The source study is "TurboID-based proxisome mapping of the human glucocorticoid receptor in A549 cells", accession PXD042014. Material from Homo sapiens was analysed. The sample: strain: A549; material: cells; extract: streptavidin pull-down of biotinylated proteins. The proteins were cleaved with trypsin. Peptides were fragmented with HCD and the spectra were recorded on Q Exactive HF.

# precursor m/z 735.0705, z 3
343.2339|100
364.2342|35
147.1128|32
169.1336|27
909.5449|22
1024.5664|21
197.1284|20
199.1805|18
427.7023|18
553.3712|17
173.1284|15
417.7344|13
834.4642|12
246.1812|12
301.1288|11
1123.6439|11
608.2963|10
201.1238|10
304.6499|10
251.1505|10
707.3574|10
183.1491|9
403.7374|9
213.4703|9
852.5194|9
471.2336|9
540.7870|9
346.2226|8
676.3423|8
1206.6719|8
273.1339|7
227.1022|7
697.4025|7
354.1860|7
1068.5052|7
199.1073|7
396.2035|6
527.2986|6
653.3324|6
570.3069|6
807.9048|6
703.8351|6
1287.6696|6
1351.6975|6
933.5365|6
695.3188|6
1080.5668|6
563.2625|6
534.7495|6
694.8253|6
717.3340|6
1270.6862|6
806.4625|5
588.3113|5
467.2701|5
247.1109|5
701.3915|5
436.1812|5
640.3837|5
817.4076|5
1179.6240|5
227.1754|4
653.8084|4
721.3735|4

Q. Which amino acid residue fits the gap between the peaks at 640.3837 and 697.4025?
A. That is a gap of 57.0188, so it matches glycine (G) (residue mass 57.0215).

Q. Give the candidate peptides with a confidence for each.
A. LLHYLGHVM[Oxidation]VN[Deamidated]GPTTPIPVK
ID confidence: 0.99
Other candidates: nothing close

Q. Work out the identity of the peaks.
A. y1+ at 147.1128, y2+ at 246.1812, y3+ at 343.2339, y5+ at 553.3712, y8+ at 852.5194, y9+ at 909.5449, y10+ at 1024.5664, y11+ at 1123.6439, b2+ at 227.1754, b3+ at 364.2342, b4+ at 527.2986, b5+ at 640.3837, b6+ at 697.4025, b7+ at 834.4642, b7++ at 417.7344, b8+ at 933.5365, b8++ at 467.2701, b9+ at 1080.5668, b9++ at 540.7870, b10+ at 1179.6240, b12++ at 676.3423, y12-CH4SO+ at 1206.6719, b3-H2O+ at 346.2226, b15-NH3++ at 817.4076, a2+ at 199.1805, a7+ at 806.4625, internal PV-CO at 169.1336, internal PV at 197.1284, internal PT at 199.1073, internal VM[Oxidation] at 247.1109, internal LH at 251.1505, internal HY-CO at 273.1339, internal HY at 301.1288, internal HYLG at 471.2336

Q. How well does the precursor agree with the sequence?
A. The calculated m/z comes out at 735.0696, for an error of +1.2 ppm.